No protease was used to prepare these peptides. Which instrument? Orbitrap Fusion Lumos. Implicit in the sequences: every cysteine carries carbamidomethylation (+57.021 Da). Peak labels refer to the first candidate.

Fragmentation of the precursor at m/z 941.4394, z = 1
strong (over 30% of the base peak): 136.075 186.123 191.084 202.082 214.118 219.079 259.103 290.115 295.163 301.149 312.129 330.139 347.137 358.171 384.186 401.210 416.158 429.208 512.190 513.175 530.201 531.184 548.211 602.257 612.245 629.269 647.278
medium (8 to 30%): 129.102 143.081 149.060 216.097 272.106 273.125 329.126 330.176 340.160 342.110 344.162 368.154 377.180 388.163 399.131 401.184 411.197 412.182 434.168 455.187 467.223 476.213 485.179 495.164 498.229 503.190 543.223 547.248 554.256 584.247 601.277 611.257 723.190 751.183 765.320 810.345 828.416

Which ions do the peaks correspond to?
295.16 (y2 +YL); 219.08 (b2 +SM); 290.12 (b3 +A); 347.14 (b4 +G); 434.17 (b5 +S); 548.21 (b6 +N); 647.28 (b7 +V); 810.35 (b8 +Y); 329.13 (b4-H2O); 416.16 (b5-H2O); 530.20 (b6-H2O); 531.18 (b6-NH3); 629.27 (b7-H2O); 191.08 (a2); 216.10 (internal AGS); 259.10 (internal GSN); 301.15 (internal SNV); 330.14 (internal AGSN); 358.17 (internal GSNV); 377.18 (internal NVY); 136.08 (imm Y)

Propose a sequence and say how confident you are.
SMAGSNVYL
Conf.: 0.99